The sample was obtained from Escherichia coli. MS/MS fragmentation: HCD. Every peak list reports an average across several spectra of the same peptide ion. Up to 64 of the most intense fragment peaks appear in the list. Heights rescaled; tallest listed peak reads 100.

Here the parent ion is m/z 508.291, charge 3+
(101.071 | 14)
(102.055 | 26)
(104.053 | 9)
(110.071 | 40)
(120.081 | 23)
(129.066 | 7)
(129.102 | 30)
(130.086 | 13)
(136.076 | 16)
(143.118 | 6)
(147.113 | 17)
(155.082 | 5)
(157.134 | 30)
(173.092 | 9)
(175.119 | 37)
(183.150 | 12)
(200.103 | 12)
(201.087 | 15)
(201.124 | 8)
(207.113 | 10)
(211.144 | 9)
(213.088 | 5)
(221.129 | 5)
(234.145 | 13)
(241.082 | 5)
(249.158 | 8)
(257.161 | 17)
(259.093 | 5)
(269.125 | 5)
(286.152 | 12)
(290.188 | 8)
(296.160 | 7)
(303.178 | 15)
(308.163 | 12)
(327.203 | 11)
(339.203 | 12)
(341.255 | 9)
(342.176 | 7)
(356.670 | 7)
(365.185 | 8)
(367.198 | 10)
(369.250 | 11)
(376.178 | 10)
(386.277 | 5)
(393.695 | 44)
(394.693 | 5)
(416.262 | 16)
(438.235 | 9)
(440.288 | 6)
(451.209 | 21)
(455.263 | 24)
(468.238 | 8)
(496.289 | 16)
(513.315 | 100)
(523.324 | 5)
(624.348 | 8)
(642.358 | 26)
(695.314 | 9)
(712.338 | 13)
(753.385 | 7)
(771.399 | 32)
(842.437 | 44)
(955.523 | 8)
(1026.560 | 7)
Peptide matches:
1. IAAIQALAEEPLQR, probability 0.99
Modified residues: none; Chemical formula: C67H115N19O21; Calculated mass: 1521.8515 Da; Intensity explained: 54%; Stretches of unproven order: I1-I4
Ion assignments:
- immonium Q, 101.071
- immonium E, 102.055
- a2, 157.134
- AE-CO internal, 173.092
- y1, 175.119
- PL-CO internal, 183.150
- QA internal, 200.103
- AE internal, 201.087
- PL internal, 211.144
- EE-H2O internal, 241.082
- y4(2+), 257.161
- EE internal, 259.093
- y2-NH3, 286.152
- y2, 303.178
- PLQ internal, 339.203
- a4, 341.255
- b4, 369.250
- y3, 416.262
- EPLQ internal, 468.238
- y4-NH3, 496.289
- y4, 513.315
- y5-H2O, 624.348
- y5, 642.358
- y6-H2O, 753.385
- y6, 771.399
- y7, 842.437
- y8, 955.523
- y9, 1026.560